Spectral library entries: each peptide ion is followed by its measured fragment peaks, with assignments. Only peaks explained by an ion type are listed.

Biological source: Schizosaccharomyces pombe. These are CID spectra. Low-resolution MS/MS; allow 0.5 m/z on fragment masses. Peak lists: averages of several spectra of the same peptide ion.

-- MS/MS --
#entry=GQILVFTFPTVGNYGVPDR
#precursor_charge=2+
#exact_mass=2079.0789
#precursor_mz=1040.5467
387.20 <23> = y3+
388.30 <3> = y3+ isotope
486.30 <3> = y4+
494.10 <3> = b5-NH3+
511.20 <4> = b5+
543.40 <7> = y5+
641.40 <3> = b6-NH3+
658.30 <5> = b6+
706.40 <5> = y6+
707.30 <2> = y6+ isotope
741.40 <12> = b7-H2O+
759.40 <5> = b7+
820.40 <5> = y7+
860.40 <2> = y8-NH3+
877.50 <31> = y8+
878.40 <11> = y8+ isotope
888.50 <24> = b8-H2O+
906.50 <23> = b8+
907.40 <6> = b8+ isotope
976.50 <5> = y9+
1077.60 <5> = y10+
1157.50 <3> = y11-NH3+
1174.50 <100> = y11+
1175.60 <37> = y11+ isotope
1185.70 <12> = b11-H2O+
1203.80 <8> = b11+
1260.60 <2> = b12+
1321.50 <29> = y12+
1322.60 <12> = y12+ isotope
1422.70 <15> = y13+
1423.70 <6> = y13+ isotope
1569.70 <21> = y14+
1570.70 <13> = y14+ isotope
1577.70 <2> = b15-NH3+
1668.90 <6> = y15+
1675.70 <13> = b16-H2O+
1676.80 <13> = b16-H2O+ isotope
1693.90 <34> = b16+
1694.80 <24> = b16+ isotope
1906.10 <3> = b18+
Confidence in the match: 0.99

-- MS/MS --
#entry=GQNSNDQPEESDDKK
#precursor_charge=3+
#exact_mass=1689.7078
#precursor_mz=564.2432
186.20 <3> = b2+
275.30 <3> = y2+
474.40 <6> = y8++
529.40 <4> = y9-H2O++
538.20 <4> = y9++
596.10 <2> = y10++
653.00 <5> = y11++
696.40 <17> = y12++
744.60 <13> = y13-H2O++ or b7+
753.50 <100> = y13++
Confidence in the match: 0.99